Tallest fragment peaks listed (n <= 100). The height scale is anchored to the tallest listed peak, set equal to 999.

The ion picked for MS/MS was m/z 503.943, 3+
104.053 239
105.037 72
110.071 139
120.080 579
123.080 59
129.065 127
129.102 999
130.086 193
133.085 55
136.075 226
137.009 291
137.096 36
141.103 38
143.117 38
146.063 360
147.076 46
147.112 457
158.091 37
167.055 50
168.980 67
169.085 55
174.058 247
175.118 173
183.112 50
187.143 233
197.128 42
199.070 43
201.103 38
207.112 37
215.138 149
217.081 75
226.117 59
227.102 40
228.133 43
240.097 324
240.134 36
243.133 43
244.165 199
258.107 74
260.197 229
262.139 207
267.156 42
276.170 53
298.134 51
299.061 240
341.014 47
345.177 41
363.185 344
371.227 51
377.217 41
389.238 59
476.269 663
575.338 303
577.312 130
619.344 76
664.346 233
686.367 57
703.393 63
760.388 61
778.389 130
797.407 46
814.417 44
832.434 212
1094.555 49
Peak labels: 147.112 y1, 262.139 y2, 363.185 y3, 476.269 y4, 577.312 y5, 664.346 y6, 778.389 y7, 276.170 b2, 377.217 b3, 619.344 b5, 129.102 y1-H2O, 130.086 y1-NH3, 345.177 y3-H2O, 760.388 y7-H2O, 120.080 imm. F
Assignment: FKTIELNSTITDK
Conf.: very strong
Could also be: none in contention
PTMs: none
Molecular formula: C67H112N16O23
Theoretical neutral mass: 1508.8086 Da
Matched intensity: 44%
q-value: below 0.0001
Residues the ladder does not order: F1-K2, I4-E5

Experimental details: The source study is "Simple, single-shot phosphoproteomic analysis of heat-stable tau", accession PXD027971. Organisms in this study: Macaca mulatta and Rattus norvegicus. Recorded for this sample: material: dorsolateral prefrontal cortex; time: 7 years of age; age group: young; extract: heat-stable fraction, total lysate (unenriched). The protein sample was treated with trypsin for digestion. Acquisition was done on Q Exactive.